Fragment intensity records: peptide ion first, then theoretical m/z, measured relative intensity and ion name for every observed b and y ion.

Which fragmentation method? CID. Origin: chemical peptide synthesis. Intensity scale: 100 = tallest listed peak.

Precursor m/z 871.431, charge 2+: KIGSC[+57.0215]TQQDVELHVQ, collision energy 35
246.145 ... 1 "y(2)"
299.208 ... 1 "b(3)"
383.204 ... 8 "y(3)"
386.240 ... 1 "b(4)"
388.192 ... 1 "b(7)^2"
420.217 ... 1 "y(7)^2"
452.221 ... 1 "b(8)^2"
484.246 ... 1 "y(8)^2"
496.288 ... 8 "y(4)"
546.270 ... 1 "b(5)"
548.275 ... 1 "y(9)^2"
559.269 ... 1 "b(10)^2"
598.799 ... 1 "y(10)^2"
623.790 ... 1 "b(11)^2"
625.330 ... 8 "y(5)"
647.318 ... 2 "b(6)"
678.814 ... 1 "y(11)^2"
680.332 ... 1 "b(12)^2"
722.330 ... 2 "y(12)^2"
724.399 ... 10 "y(6)"
748.862 ... 81 "b(13)^2"
750.841 ... 3 "y(13)^2"
775.377 ... 5 "b(7)"
798.396 ... 100 "b(14)^2"
807.383 ... 13 "y(14)^2"
839.426 ... 9 "y(7)"
903.435 ... 3 "b(8)"
967.484 ... 3 "y(8)"
1018.462 ... 14 "b(9)"
1095.543 ... 2 "y(9)"
1117.531 ... 8 "b(10)"
1196.591 ... 3 "y(10)"
1246.573 ... 15 "b(11)"
1356.621 ... 2 "y(11)"
1359.657 ... 25 "b(12)"
1443.653 ... 1 "y(12)"
1496.716 ... 4 "b(13)"
1500.675 ... 4 "y(13)"
1595.785 ... 1 "b(14)"
1613.759 ... 1 "y(14)"

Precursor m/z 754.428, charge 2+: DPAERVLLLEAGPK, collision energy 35
244.166 ... 1 "y(2)"
284.124 ... 1 "b(3)"
301.187 ... 1 "y(3)"
364.221 ... 1 "y(7)^2"
372.224 ... 2 "y(4)"
391.214 ... 1 "b(7)^2"
413.167 ... 1 "b(4)"
447.756 ... 1 "b(8)^2"
470.297 ... 1 "y(9)^2"
501.267 ... 1 "y(5)"
504.298 ... 1 "b(9)^2"
548.348 ... 2 "y(10)^2"
568.819 ... 1 "b(10)^2"
569.268 ... 1 "b(5)"
604.338 ... 1 "b(11)^2"
612.869 ... 1 "y(11)^2"
614.351 ... 1 "y(6)"
632.848 ... 1 "b(12)^2"
648.388 ... 1 "y(12)^2"
668.336 ... 1 "b(6)"
681.375 ... 1 "b(13)^2"
696.914 ... 100 "y(13)^2"
727.435 ... 1 "y(7)"
781.420 ... 1 "b(7)"
840.519 ... 1 "y(8)"
894.504 ... 1 "b(8)"
939.587 ... 1 "y(9)"
1007.588 ... 1 "b(9)"
1095.688 ... 1 "y(10)"
1136.631 ... 2 "b(10)"
1207.668 ... 1 "b(11)"
1224.731 ... 1 "y(11)"
1264.690 ... 1 "b(12)"
1295.768 ... 1 "y(12)"
1361.742 ... 1 "b(13)"

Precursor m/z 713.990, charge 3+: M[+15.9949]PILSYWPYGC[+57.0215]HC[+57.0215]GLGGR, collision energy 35
230.137 ... 1 "y(5)^2"
232.140 ... 1 "y(2)"
245.095 ... 5 "b(2)"
289.162 ... 2 "y(3)"
310.153 ... 1 "y(6)^2"
358.180 ... 16 "b(3)"
378.682 ... 3 "y(7)^2"
402.246 ... 2 "y(4)"
458.697 ... 2 "y(8)^2"
459.267 ... 7 "y(5)"
471.264 ... 13 "b(4)"
487.208 ... 8 "y(9)^2"
558.296 ... 4 "b(5)"
568.740 ... 6 "y(10)^2"
617.266 ... 100 "y(11)^2"
619.298 ... 10 "y(6)"
721.359 ... 1 "b(6)"
756.357 ... 6 "y(7)"
761.336 ... 3 "b(12)^2"
791.838 ... 24 "y(13)^2"
835.354 ... 89 "y(14)^2"
841.352 ... 3 "b(13)^2"
891.896 ... 86 "y(15)^2"
907.438 ... 6 "b(7)"
916.388 ... 3 "y(8)"
926.404 ... 1 "b(15)^2"
948.438 ... 32 "y(16)^2"
973.409 ... 8 "y(9)"
983.426 ... 1 "b(17)^2"
996.964 ... 15 "y(17)^2"
1004.491 ... 1 "b(8)"
1136.472 ... 3 "y(10)"
1167.554 ... 1 "b(9)"
1224.576 ... 1 "b(10)"
1233.525 ... 8 "y(11)"
1384.606 ... 1 "b(11)"
1419.604 ... 1 "y(12)"

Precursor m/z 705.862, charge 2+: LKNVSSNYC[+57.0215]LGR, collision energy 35
232.140 ... 4 "y(2)"
242.186 ... 10 "b(2)"
315.184 ... 1 "b(6)^2"
345.224 ... 3 "y(3)"
356.229 ... 8 "b(3)"
372.206 ... 1 "b(7)^2"
435.200 ... 1 "y(7)^2"
453.738 ... 1 "b(8)^2"
455.298 ... 13 "b(4)"
505.255 ... 11 "y(4)"
528.251 ... 1 "y(9)^2"
542.330 ... 5 "b(5)"
585.272 ... 1 "y(10)^2"
590.295 ... 1 "b(10)^2"
629.362 ... 3 "b(6)"
649.320 ... 25 "y(11)^2"
668.318 ... 11 "y(5)"
743.405 ... 3 "b(7)"
782.361 ... 12 "y(6)"
869.393 ... 33 "y(7)"
906.468 ... 6 "b(8)"
956.425 ... 100 "y(8)"
1055.494 ... 31 "y(9)"
1066.499 ... 3 "b(9)"
1169.537 ... 79 "y(10)"
1179.583 ... 5 "b(10)"
1236.604 ... 2 "b(11)"
1297.632 ... 1 "y(11)"

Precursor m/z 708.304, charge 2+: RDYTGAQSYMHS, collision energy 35
243.109 ... 14 "y(2)"
272.135 ... 5 "b(2)"
332.656 ... 1 "b(6)^2"
374.149 ... 8 "y(3)"
396.685 ... 1 "b(7)^2"
412.174 ... 1 "y(7)^2"
435.199 ... 2 "b(3)"
440.201 ... 4 "b(8)^2"
491.208 ... 3 "y(9)^2"
521.733 ... 2 "b(9)^2"
536.246 ... 5 "b(4)"
537.213 ... 6 "y(4)"
587.253 ... 3 "b(10)^2"
593.268 ... 7 "b(5)"
624.245 ... 11 "y(5)"
630.253 ... 2 "y(11)^2"
655.783 ... 55 "b(11)^2"
664.305 ... 30 "b(6)"
752.303 ... 2 "y(6)"
792.363 ... 17 "b(7)"
823.340 ... 2 "y(7)"
879.396 ... 13 "b(8)"
880.362 ... 7 "y(8)"
981.409 ... 2 "y(9)"
1042.459 ... 34 "b(9)"
1144.473 ... 5 "y(10)"
1173.499 ... 100 "b(10)"
1259.500 ... 1 "y(11)"
1310.558 ... 1 "b(11)"

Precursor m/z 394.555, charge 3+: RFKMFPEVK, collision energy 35
123.594 ... 1 "y(2)^2"
147.113 ... 10 "y(1)"
216.640 ... 1 "b(3)^2"
236.642 ... 11 "y(4)^2"
246.181 ... 64 "y(2)"
282.160 ... 8 "b(4)^2"
304.177 ... 6 "b(2)"
310.176 ... 10 "y(5)^2"
355.694 ... 20 "b(5)^2"
375.224 ... 12 "y(3)"
375.696 ... 12 "y(6)^2"
404.220 ... 3 "b(6)^2"
432.272 ... 26 "b(3)"
439.744 ... 2 "y(7)^2"
468.742 ... 100 "b(7)^2"
472.277 ... 60 "y(4)"
513.278 ... 3 "y(8)^2"
518.276 ... 30 "b(8)^2"
563.312 ... 9 "b(4)"
619.345 ... 14 "y(5)"
710.381 ... 8 "b(5)"
750.385 ... 3 "y(6)"
807.433 ... 1 "b(6)"
878.480 ... 1 "y(7)"
936.476 ... 1 "b(7)"
1025.549 ... 1 "y(8)"

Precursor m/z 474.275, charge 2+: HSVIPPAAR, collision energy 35
175.119 ... 14 "y(1)"
225.098 ... 44 "b(2)"
246.156 ... 2 "y(2)"
256.153 ... 3 "y(5)^2"
312.695 ... 1 "y(6)^2"
316.182 ... 4 "b(6)^2"
317.193 ... 1 "y(3)"
324.167 ... 26 "b(3)"
351.700 ... 9 "b(7)^2"
362.229 ... 1 "y(7)^2"
387.219 ... 1 "b(8)^2"
405.745 ... 5 "y(8)^2"
414.246 ... 5 "y(4)"
437.251 ... 59 "b(4)"
511.299 ... 100 "y(5)"
534.303 ... 4 "b(5)"
624.383 ... 38 "y(6)"
631.356 ... 13 "b(6)"
702.393 ... 12 "b(7)"
723.451 ... 57 "y(7)"
773.430 ... 10 "b(8)"
810.483 ... 35 "y(8)"

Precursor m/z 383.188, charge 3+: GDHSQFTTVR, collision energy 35
137.597 ... 1 "y(2)^2"
173.056 ... 7 "b(2)"
175.119 ... 12 "y(1)"
188.121 ... 3 "y(3)^2"
199.077 ... 3 "b(4)^2"
238.645 ... 14 "y(4)^2"
263.106 ... 6 "b(5)^2"
274.187 ... 20 "y(2)"
310.115 ... 3 "b(3)"
312.179 ... 96 "y(5)^2"
336.640 ... 38 "b(6)^2"
375.235 ... 100 "y(3)"
397.147 ... 2 "b(4)"
419.725 ... 12 "y(7)^2"
437.688 ... 14 "b(8)^2"
476.283 ... 68 "y(4)"
487.222 ... 17 "b(9)^2"
488.254 ... 8 "y(8)^2"
525.205 ... 44 "b(5)"
545.767 ... 2 "y(9)^2"
623.351 ... 14 "y(5)"
672.274 ... 8 "b(6)"
773.321 ... 2 "b(7)"

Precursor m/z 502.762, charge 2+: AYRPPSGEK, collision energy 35
147.113 ... 4 "y(1)"
210.608 ... 1 "y(4)^2"
235.108 ... 4 "b(2)"
244.634 ... 11 "b(4)^2"
259.134 ... 19 "y(5)^2"
276.155 ... 23 "y(2)"
293.161 ... 3 "b(5)^2"
307.661 ... 3 "y(6)^2"
333.177 ... 7 "y(3)"
385.711 ... 16 "y(7)^2"
391.209 ... 65 "b(3)"
429.709 ... 13 "b(8)^2"
467.243 ... 23 "y(8)^2"
488.262 ... 14 "b(4)"
517.262 ... 10 "y(5)"
614.314 ... 85 "y(6)"
672.346 ... 14 "b(6)"
729.368 ... 29 "b(7)"
770.416 ... 15 "y(7)"
858.410 ... 100 "b(8)"
933.479 ... 4 "y(8)"

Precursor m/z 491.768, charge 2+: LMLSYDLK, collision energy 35
147.113 ... 1 "y(1)"
245.132 ... 24 "b(2)"
260.197 ... 6 "y(2)"
313.163 ... 1 "y(5)^2"
358.216 ... 6 "b(3)"
369.705 ... 1 "y(6)^2"
375.224 ... 1 "y(3)"
435.225 ... 1 "y(7)^2"
445.248 ... 2 "b(4)"
538.287 ... 4 "y(4)"
608.311 ... 1 "b(5)"
625.319 ... 19 "y(5)"
723.338 ... 7 "b(6)"
738.403 ... 100 "y(6)"
836.422 ... 1 "b(7)"
869.444 ... 5 "y(7)"